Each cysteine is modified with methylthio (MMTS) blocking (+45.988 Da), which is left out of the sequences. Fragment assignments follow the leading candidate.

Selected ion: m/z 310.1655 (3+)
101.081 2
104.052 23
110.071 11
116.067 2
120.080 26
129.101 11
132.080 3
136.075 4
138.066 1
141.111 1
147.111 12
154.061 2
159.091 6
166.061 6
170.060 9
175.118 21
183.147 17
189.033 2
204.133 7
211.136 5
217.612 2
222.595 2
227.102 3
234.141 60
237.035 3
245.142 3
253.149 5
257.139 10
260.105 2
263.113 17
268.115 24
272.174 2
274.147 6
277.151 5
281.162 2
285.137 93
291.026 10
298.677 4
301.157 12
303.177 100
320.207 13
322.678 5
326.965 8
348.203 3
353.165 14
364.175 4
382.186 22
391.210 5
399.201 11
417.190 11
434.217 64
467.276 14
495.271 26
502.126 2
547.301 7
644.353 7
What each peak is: {"y1 +R": 175.118, "y2 +Q": 303.177, "y3 +M": 434.217, "y3^2+": 217.612, "y4 +I": 547.301, "y5 +P": 644.353, "y5^2+": 322.678, "y6^2+ +H": 391.210, "b2 +FH": 285.137, "b3 +P": 382.186, "b4 +I": 495.271, "y3-NH3": 417.190, "b3-H2O": 364.175, "a2": 257.139, "a4": 467.276, "int. MQ": 260.105, "int. HPI": 348.203, "immonium M": 104.052, "immonium H": 110.071, "immonium F": 120.080}
Putative IDs: {"FHPIMQR": "very high, 99%"}
Mods: none
Precursor mass error: -0.2 ppm
Bonds covered: 6 of 6
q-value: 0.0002
Precursor neutral mass: 927.475 Da

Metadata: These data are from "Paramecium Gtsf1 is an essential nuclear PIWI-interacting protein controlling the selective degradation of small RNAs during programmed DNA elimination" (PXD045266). Source species: Paramecium triaurelia. Recorded for this sample: strain: 51; material: whole cells; time: about 1.5 h before onset of autogamy; extract: anti-FLAG immunoprecipitation. The digest was prepared with trypsin. Acquisition was done on LTQ Orbitrap Elite.